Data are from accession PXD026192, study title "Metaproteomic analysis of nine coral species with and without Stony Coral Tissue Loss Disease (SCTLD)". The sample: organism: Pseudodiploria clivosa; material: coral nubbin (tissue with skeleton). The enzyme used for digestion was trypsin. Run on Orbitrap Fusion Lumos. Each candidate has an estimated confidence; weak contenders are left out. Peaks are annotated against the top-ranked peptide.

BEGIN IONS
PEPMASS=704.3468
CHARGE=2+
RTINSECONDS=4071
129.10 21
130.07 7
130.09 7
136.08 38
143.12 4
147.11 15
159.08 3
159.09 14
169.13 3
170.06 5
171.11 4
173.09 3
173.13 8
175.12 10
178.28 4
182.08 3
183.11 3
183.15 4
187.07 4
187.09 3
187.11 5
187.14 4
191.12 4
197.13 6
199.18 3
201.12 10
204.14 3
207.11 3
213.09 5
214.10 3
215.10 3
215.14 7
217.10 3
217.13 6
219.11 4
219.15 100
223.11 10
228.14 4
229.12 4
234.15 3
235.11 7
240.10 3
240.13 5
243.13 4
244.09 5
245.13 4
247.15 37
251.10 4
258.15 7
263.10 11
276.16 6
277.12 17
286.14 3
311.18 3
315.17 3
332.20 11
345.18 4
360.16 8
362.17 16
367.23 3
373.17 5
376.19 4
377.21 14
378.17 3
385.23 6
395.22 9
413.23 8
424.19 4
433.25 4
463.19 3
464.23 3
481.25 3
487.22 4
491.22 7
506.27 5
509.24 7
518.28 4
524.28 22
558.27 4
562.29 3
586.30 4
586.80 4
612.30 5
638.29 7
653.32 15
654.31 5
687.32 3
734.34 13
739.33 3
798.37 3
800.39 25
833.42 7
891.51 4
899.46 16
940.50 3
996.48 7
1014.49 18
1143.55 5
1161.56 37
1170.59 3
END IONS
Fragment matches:
- y1, 147.11
- y2, 276.16
- y3, 377.21
- y4, 524.28
- y5, 653.32
- y6, 800.39
- y7, 899.46
- y8, 1014.49
- y9, 1161.56
- b2, 247.15
- b4, 509.24
- y1-H2O, 129.10
- y1-NH3, 130.09
- y2-H2O, 258.15
- y4-H2O, 506.27
- y9-H2O, 1143.55
- a2, 219.15
- a4, 481.25
- internal DV-CO, 187.11
- internal DV, 215.10
- internal FD-CO, 235.11
- internal FD, 263.10
- internal FE, 277.12
- internal EFT-H2O, 360.16
- internal VFD, 362.17
- internal VFE, 376.19
- internal EFT, 378.17
- internal DVFE, 491.22
Top hit: FVFDVFEFTEK (confident, 99%)
Modified residues: none
Matched intensity: 54%
Bond coverage: 9 of 10
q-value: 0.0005
Precursor neutral mass: 1406.679 Da
Residues whose order the peaks leave open: F1-V2